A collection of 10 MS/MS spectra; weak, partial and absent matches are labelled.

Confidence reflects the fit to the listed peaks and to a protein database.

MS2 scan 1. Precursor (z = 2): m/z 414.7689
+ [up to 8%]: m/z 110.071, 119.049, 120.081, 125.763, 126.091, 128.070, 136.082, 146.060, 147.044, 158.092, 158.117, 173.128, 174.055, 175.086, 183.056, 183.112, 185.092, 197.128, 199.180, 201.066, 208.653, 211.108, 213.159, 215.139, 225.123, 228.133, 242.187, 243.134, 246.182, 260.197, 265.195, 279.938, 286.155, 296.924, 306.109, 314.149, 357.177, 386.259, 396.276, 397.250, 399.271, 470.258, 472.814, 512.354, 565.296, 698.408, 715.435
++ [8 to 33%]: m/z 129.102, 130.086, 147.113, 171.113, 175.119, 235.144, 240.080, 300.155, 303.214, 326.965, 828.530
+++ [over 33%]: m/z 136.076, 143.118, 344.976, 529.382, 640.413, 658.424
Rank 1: no peptide assigned
Neutral mass: 827.523 Da

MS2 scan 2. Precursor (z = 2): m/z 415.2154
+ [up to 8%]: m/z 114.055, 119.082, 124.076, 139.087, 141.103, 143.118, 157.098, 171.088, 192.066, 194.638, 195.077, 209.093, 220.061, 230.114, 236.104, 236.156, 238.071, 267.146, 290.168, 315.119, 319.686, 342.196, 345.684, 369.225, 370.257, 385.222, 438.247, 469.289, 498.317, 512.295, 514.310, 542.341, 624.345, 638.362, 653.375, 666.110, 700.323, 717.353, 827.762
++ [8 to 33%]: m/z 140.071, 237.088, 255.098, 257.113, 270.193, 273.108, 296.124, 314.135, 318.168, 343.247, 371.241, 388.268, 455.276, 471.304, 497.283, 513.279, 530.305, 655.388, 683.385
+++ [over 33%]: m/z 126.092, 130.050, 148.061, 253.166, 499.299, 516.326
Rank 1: not identified
Neutral mass: 828.416 Da

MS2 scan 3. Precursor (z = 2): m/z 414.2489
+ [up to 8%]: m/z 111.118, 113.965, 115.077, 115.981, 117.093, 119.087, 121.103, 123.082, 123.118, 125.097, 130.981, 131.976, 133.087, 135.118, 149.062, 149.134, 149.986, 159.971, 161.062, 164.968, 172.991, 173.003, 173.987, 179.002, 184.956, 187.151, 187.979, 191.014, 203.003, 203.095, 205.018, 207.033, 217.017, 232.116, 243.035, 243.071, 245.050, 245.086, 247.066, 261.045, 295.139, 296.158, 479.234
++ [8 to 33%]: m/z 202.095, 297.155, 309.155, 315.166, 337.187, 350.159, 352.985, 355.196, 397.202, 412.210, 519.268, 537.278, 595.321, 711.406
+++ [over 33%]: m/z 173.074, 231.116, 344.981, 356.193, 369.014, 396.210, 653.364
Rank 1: not identified
Neutral mass: 826.483 Da

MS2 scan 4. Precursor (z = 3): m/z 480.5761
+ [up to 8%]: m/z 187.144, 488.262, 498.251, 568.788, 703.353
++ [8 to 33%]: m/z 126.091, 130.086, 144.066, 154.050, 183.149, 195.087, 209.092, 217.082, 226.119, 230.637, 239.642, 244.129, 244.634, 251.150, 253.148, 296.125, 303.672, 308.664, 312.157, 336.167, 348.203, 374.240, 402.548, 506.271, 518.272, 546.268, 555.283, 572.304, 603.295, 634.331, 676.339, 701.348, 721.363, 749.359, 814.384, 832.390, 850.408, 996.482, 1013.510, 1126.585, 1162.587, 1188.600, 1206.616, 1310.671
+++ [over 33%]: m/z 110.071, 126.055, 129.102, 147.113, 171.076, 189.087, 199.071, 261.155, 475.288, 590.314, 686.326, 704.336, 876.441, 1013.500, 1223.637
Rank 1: ESPLHGTQN[Deamidated]TINK [confident, 99%]
Formula: C60H98N18O23; Intensity explained: 66%; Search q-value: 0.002; Neutral mass: 1438.706 Da; Residues the ladder does not order: G6-Q8
Peak annotations:
147.113 y1
261.155 y2
374.240 y3
475.288 y4
590.314 y5
876.441 y8
1013.500 y9
1126.585 y10
1223.637 y11
1310.671 y12
217.082 b2
850.408 b8
129.102 y1-H2O
130.086 y1-NH3
244.129 y2-NH3
572.304 y5-H2O
701.348 y6-NH3
996.482 y9-NH3
498.251 y9-H2O^2
555.283 y10-NH3^2
1206.616 y11-NH3
199.071 b2-H2O
296.125 b3-H2O
546.268 b5-H2O
603.295 b6-H2O
704.336 b7-H2O
832.390 b8-H2O
189.087 a2
195.087 internal HG
251.150 internal LH
348.203 internal PLH
506.271 internal PLHGT
634.331 internal PLHGTQ
110.071 immonium H

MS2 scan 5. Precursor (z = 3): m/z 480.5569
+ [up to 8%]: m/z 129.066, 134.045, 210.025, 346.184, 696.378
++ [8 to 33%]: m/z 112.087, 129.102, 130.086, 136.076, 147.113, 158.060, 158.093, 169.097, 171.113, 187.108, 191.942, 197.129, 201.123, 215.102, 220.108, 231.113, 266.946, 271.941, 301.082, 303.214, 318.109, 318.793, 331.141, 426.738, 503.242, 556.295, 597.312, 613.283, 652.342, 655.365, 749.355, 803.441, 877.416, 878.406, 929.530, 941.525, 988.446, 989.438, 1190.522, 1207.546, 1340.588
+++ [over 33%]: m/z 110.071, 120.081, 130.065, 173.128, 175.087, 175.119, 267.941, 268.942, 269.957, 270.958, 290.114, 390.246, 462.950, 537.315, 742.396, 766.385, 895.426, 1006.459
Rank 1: VDW[Oxidation]QENDFSKR [likely, 75%]
Neutral mass: 1438.649 Da
Peak annotations:
175.119 y1
303.214 y2
390.246 y3
537.315 y4
652.342 y5
766.385 y6
895.426 y7
613.283 y9^2
1340.588 y10
215.102 b2
158.093 y1-NH3
749.355 y6-NH3
877.416 y7-H2O
878.406 y7-NH3
1006.459 y8-NH3
503.242 y8-H2O^2
1207.546 y9-H2O
187.108 a2
112.087 immonium R-NH3
120.081 immonium F

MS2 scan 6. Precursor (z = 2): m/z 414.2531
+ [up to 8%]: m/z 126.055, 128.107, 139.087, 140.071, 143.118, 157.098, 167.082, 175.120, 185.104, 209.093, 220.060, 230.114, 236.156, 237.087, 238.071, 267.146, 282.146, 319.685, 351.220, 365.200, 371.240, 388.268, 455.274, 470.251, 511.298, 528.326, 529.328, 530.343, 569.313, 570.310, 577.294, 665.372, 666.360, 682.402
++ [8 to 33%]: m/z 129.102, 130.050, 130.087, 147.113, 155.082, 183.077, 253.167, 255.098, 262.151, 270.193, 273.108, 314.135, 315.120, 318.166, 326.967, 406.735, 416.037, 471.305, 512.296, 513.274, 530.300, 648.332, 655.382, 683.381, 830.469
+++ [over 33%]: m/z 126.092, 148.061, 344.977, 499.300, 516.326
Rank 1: no reliable match
Neutral mass: 826.492 Da

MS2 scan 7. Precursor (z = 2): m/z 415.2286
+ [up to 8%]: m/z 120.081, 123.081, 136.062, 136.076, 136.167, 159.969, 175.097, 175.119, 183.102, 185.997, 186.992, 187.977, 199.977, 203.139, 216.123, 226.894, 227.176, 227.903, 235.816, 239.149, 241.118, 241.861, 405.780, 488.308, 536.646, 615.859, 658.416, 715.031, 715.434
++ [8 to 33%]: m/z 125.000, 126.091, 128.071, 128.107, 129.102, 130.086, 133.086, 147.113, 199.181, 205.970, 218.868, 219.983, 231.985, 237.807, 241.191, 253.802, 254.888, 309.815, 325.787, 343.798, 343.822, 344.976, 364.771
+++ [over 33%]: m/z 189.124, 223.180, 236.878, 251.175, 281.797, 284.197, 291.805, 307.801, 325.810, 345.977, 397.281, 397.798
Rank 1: unassigned
Neutral mass: 828.443 Da

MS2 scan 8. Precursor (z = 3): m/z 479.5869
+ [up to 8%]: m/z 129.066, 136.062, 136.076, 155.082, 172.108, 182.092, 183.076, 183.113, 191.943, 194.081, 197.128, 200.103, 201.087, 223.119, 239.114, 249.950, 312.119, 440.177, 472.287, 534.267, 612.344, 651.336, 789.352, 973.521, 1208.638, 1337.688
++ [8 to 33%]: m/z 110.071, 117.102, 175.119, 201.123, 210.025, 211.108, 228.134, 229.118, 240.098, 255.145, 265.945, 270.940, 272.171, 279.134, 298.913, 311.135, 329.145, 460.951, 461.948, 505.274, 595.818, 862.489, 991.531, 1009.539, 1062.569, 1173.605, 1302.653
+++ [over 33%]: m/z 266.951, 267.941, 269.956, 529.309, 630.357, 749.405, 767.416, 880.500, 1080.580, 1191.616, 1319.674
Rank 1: VQ[Deamidated]QAELHTGSLPR [possible, 60%] / VQQ[Deamidated]AELHTGSLPR [unlikely, 30%] / VQQAELHTGSLPR selected as M+1 [unlikely, 5%]
Neutral mass: 1435.739 Da
Peak annotations for the leading candidate:
175.119 y1
272.171 y2
472.287 y4
529.309 y5
630.357 y6
767.416 y7
880.500 y8
1009.539 y9
505.274 y9^2
1080.580 y10
1208.638 y11
1337.688 y12
229.118 b2
255.145 y2-NH3
228.134 y4-NH3^2
612.344 y6-H2O
749.405 y7-H2O
862.489 y8-H2O
991.531 y9-H2O
1062.569 y10-H2O
1191.616 y11-NH3
595.818 y11-H2O^2
1319.674 y12-H2O
211.108 b2-H2O
201.123 a2
172.108 internal QA-CO
183.076 internal AE-H2O
200.103 internal QA
201.087 internal AE
239.114 internal HT
329.145 internal Q[Deamidated]QA
110.071 immonium H

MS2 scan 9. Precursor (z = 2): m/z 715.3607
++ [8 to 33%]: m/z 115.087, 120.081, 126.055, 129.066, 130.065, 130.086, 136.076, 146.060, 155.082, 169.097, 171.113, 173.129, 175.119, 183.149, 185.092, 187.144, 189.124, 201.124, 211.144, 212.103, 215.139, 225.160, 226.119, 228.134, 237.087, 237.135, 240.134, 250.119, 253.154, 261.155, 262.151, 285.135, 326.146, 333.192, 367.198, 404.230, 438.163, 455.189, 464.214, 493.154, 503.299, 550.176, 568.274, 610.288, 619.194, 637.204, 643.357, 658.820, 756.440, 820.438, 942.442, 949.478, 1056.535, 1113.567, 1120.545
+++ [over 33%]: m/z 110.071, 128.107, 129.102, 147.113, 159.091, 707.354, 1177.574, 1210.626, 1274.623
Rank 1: [Acetyl]-LPGGNEIGM[Oxidation]VAWK [probable, 85%]
Formula: C64H100N16O19S; Intensity explained: 57%; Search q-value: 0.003; Neutral mass: 1428.707 Da; Residues the ladder does not order: G8-M9
Peak annotations:
147.113 y1
333.192 y2
404.230 y3
503.299 y4
707.354 y6
820.438 y7
949.478 y8
1120.545 y10
1177.574 y11
1274.623 y12
253.154 b2
367.198 b4
610.288 b6
129.102 y1-H2O
130.086 y1-NH3
643.357 y6-CH4SO
756.440 y7-CH4SO
1113.567 y11-CH4SO
1210.626 y12-CH4SO
464.214 b5-NH3
128.107 a1
225.160 a2
212.103 internal PGG
326.146 internal PGGN
455.189 internal PGGNE
568.274 internal PGGNEI
159.091 immonium W

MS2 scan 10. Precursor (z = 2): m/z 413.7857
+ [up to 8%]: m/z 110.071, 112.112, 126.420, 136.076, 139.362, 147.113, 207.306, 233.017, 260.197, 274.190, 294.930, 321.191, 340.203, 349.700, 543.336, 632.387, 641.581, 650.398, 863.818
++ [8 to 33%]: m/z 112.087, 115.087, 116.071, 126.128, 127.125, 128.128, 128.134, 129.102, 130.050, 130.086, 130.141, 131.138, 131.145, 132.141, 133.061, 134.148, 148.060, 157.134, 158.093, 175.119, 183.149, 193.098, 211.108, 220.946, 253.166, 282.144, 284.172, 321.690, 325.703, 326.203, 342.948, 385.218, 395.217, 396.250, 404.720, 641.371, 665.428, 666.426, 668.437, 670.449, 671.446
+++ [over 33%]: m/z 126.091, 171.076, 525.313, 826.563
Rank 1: no confident match
Neutral mass: 825.557 Da

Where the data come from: Sample origin: Homo sapiens. The peptides come from proteins digested with trypsin. The instrument used was Orbitrap Exploris 480. The peak lists were processed by MaxQuant, which moves fragments of known charge to their 1+ m/z.